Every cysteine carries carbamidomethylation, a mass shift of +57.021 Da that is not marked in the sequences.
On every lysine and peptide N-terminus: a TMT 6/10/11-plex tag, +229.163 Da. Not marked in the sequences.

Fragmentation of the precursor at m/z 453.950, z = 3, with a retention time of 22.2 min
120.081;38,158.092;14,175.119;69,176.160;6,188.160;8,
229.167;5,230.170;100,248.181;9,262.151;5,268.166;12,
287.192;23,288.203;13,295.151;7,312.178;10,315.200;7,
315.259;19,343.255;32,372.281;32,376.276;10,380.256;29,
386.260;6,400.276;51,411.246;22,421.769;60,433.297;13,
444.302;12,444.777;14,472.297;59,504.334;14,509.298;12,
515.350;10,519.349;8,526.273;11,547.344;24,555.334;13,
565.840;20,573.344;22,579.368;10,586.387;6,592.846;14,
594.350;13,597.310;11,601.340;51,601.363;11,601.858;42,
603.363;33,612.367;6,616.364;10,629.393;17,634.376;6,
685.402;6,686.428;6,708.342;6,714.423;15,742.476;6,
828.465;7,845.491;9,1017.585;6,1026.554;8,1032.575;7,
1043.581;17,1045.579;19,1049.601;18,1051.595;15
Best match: LEELNKR [very strong, 99%]
Elemental formula: C54[13C]8H108N14[15N]2O17; Backbone bonds with an ion: 6 of 6; From protein: Autotaxin (Enpp2, Q64610); Position in protein: 578-584; Protein's organism: Rattus norvegicus; Precursor neutral mass: 1358.828 Da
Explained peaks:
m/z 158.092: y1-NH3
m/z 175.119: y1
m/z 230.170: cleaved tag
m/z 315.200: y3-NH3^2
m/z 315.259: a1
m/z 343.255: b1
m/z 380.256: y4^2
m/z 444.302: a2
m/z 444.777: y5^2
m/z 472.297: b2
m/z 509.298: y6^2
m/z 515.350: y2-NH3
m/z 573.344: a3
m/z 601.340: b3
m/z 629.393: y3-NH3
m/z 686.428: a4
m/z 714.423: b4
m/z 742.476: y4-NH3
m/z 828.465: b5
m/z 1017.585: y6

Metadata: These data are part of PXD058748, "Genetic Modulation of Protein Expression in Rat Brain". The sample derives from Rattus norvegicus. Recorded for this sample: material: whole brain. Enzyme used for proteolysis: trypsin. The mass spectrometer used was Orbitrap Fusion, with HCD as the fragmentation method.